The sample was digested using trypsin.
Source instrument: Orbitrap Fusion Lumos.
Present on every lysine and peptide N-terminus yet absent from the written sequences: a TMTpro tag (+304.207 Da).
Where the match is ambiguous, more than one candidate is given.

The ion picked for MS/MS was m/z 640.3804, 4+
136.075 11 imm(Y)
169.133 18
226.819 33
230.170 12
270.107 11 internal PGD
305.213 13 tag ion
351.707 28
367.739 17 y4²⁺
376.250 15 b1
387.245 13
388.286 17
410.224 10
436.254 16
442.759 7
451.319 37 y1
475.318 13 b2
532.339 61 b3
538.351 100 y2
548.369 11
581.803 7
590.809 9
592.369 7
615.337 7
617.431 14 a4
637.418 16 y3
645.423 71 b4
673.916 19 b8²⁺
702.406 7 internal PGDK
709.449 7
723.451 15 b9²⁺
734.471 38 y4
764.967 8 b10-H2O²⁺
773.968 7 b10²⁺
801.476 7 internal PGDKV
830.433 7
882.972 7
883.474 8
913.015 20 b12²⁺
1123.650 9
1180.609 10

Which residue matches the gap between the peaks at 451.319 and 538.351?
gap=87.032; residue=serine (S); residue mass=87.032

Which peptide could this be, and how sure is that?
AVGLPGDKVTYDPVSK
Certainty: 99%
Not ruled out: none in contention

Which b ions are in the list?
b1, b2, b3, b4, b8, b9, b10 and b12.

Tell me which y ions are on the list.
y1, y2, y3 and y4.

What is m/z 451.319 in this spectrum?
At m/z 451.319: y1, corresponding to the last residue (K), charge 1+.

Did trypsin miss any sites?
Cleavage did not occur after K8; the total is 1.